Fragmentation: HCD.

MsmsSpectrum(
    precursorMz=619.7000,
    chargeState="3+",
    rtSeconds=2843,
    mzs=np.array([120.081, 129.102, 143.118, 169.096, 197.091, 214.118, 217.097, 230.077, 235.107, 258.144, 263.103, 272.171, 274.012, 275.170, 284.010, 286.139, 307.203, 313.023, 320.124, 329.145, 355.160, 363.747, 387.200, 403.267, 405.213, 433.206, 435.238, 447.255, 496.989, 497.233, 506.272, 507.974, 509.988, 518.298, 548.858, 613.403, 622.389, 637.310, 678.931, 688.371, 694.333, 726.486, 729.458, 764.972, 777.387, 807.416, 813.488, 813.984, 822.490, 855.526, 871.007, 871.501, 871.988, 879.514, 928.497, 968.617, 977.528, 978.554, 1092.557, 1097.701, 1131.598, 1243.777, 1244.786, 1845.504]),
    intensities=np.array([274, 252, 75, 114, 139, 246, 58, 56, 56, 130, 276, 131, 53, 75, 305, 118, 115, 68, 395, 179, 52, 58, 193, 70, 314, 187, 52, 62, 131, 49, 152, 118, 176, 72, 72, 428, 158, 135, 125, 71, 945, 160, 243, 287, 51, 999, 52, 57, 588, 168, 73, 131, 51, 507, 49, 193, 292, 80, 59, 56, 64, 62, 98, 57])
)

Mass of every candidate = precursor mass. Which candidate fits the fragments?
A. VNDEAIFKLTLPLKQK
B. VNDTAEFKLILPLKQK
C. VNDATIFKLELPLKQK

C: VNDATIFKLELPLKQK. Totals of matched b and y ions: 12 for A, 13 for B and 19 for C.

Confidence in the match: 0.99
What each peak is: {"120.081": "Imm-F", "129.102": "y1-H2O", "197.091": "b2-NH3", "214.118": "b2", "230.077": "internal ND", "258.144": "y2-NH3", "275.170": "y2", "307.203": "y5++", "329.145": "b3", "363.747": "y6++", "403.267": "y3", "518.298": "internal FKLE", "548.858": "y9++", "613.403": "y5", "622.389": "y10++", "678.931": "y11++", "726.486": "y6", "729.458": "y12++", "764.972": "y13++", "813.488": "y14-H2O++", "813.984": "y14-NH3++", "822.490": "y14++", "855.526": "y7", "871.007": "y15-NH3++", "871.501": "y15-NH3++ isotope", "879.514": "y15++", "968.617": "y8", "1131.598": "b10", "1243.777": "y10"}